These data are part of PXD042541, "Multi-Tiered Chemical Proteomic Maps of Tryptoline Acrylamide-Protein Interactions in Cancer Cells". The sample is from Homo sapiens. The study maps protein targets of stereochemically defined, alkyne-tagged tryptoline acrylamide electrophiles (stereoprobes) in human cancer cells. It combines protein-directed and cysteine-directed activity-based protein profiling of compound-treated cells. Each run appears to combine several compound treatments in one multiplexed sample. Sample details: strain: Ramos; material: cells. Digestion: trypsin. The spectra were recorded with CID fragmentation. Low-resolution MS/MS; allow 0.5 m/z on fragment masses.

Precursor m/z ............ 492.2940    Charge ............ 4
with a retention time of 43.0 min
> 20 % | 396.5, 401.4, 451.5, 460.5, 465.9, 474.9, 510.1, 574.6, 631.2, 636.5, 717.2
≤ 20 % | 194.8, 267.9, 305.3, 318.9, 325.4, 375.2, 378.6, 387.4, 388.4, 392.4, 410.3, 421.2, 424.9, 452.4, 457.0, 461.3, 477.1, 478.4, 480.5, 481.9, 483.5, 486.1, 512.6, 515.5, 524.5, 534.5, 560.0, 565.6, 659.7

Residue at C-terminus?
R, that is, arginine.

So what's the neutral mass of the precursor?
1965.147 Da, the result of (m/z minus 1.00728) times 4.

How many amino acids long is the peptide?
The peptide has 15 residues.

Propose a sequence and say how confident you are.
TK(tmtpro)DGLEVAVLPHNIR [0.99]

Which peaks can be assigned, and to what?
267.9 -> b2++, 318.9 -> y5++, 325.4 -> b3++, 375.2 -> y6++, 410.3 -> b5++, 421.2 -> y11+++, 424.9 -> y7++, 460.5 -> y8++, 474.9 -> b6++, 478.4 -> y13+++, 510.1 -> y9++, 515.5 -> b7-H2O++, 524.5 -> b7++, 534.5 -> b2+, 560.0 -> b8++, 574.6 -> y10++, 631.2 -> y11++, 636.5 -> y5+, 659.7 -> y12++, 717.2 -> y13++

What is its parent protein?
Protein RRP5 homolog (PDCD11, Q14690), residues 647 to 661.

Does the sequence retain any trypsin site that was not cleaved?
n = 1; after K2.

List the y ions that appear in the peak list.
y5, y6, y7, y8, y9, y10, y11, y12 and y13.